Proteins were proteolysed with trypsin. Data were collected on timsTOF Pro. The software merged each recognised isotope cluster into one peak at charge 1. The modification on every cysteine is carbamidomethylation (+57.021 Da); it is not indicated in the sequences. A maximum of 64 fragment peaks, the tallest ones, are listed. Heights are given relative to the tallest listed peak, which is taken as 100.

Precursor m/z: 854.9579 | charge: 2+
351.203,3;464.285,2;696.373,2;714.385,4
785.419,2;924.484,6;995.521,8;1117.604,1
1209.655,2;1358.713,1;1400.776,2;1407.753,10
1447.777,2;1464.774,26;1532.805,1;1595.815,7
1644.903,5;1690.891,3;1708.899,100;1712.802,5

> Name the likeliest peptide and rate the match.
IMGPTK[hydroxyisobutyryl]AAEM[Oxidation]LLFGK [0.90]

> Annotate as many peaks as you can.
351.203 → y3
464.285 → y4
924.484 → y8
995.521 → y9
1209.655 → y10
1407.753 → y12
1464.774 → y13
1595.815 → y14
714.385 → b6
785.419 → b7
1358.713 → b12
1400.776 → y13-CH4SO
696.373 → b6-H2O
1708.899 → precursor

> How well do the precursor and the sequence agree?
The computed m/z is 854.9543; the error is therefore +4.3 ppm.

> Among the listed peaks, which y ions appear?
y3, y4, y8, y9, y10, y12, y13 and y14.

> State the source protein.
Enoyl-CoA delta isomerase 3, peroxisomal (Eci3, Q78JN3), residues 211 to 225.

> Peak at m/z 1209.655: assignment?
It is y10 at m/z 1209.655: the last 10 residues (KAAEMLLFGK), charge 1+.